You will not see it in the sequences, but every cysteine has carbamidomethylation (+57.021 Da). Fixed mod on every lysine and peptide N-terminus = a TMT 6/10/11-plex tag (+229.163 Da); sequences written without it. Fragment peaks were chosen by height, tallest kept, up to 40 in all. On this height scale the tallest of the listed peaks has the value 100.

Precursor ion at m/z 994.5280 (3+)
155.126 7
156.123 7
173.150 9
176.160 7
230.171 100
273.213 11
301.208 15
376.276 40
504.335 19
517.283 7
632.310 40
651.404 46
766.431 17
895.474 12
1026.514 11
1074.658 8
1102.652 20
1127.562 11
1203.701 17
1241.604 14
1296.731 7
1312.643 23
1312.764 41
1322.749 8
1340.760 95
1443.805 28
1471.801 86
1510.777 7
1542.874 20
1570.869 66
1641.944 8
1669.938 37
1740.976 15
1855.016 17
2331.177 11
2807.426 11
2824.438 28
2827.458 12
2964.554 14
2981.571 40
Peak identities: 376.276: y1+; 504.335: y2+; 651.404: y3+; 766.431: y4+; 895.474: y5+; 1026.514: y6+; 1127.562: y7+; 1241.604: y8+; 1312.643: y9+; 1510.777: y11+; 301.208: b1+; 517.283: b3+; 632.310: b4+; 1102.652: b6+; 1203.701: b7+; 1340.760: b8+; 1471.801: b9+; 1570.869: b10+; 1669.938: b11+; 1740.976: b12+; 1855.016: b13+; 2331.177: b17+; 1322.749: b8-H2O+; 273.213: a1+; 1074.658: a6+; 1312.764: a8+; 1443.805: a9+; 1542.874: a10+; 1641.944: a11+; 2981.571: precursor+; 230.171: cleaved tag
Peptide candidates:
  ASEDLKTHMVVANTMEDFQK (0.99)
Theoretical neutral mass: 2980.5607 Da | Error: +0.5 ppm | Intensity explained: 90% | Bond coverage: 17 of 19 | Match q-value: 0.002 | Organism: Homo sapiens | Precursor neutral mass: 2980.562 Da | Order not shown by the fragments: S2-E3, L5-K6

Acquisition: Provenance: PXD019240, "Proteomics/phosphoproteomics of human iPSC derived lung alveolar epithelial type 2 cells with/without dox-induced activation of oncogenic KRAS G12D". The origin of the sample is Homo sapiens. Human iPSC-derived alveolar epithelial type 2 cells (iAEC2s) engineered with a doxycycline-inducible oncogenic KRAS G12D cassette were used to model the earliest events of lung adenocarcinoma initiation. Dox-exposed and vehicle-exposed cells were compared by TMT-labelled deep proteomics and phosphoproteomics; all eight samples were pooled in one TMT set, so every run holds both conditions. Sample details: strain: iPSC line with NKX2-1 GFP and SFTPC tdTomato reporters; material: iPSC-derived alveolar epithelial type 2 cells; genotype: doxycycline-inducible KRAS G12D in AAVS1; extract: whole proteome; tmt mix: doxycycline vs vehicle. For digestion, trypsin was used. The instrument in this experiment was Q Exactive HF-X. Where isotope peaks gave a fragment's charge, it was converted to its singly charged m/z.